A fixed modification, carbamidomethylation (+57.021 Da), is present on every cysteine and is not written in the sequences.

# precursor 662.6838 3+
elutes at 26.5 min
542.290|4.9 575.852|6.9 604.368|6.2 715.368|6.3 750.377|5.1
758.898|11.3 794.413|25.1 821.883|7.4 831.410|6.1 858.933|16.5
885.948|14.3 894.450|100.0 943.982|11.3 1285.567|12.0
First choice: VVAEAAQAAARNESDKLDK (prob. 90%)
Mods: none | Theoretical neutral mass: 1985.0178 Da | Mass error: +5.9 ppm | Share of listed intensity explained: 79% | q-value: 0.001 | Observed mass: 1985.030 Da
Ions assigned: 750.377 y14-NH3²⁺ | 758.898 y14²⁺ | 794.413 y15²⁺ | 858.933 y16²⁺ | 885.948 y17-NH3²⁺ | 894.450 y17²⁺ | 943.982 y18²⁺

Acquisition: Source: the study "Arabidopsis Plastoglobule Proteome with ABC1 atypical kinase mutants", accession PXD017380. The specimen is from Arabidopsis thaliana. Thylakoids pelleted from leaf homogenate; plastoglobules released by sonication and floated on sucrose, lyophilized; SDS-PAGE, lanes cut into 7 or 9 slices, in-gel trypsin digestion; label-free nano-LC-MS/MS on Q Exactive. Conditions of this sample: strain: Col-0; time: 2.5 weeks growth; medium: soil, 16 hour photoperiod. The proteins were cleaved with trypsin. Acquisition was done on Q Exactive.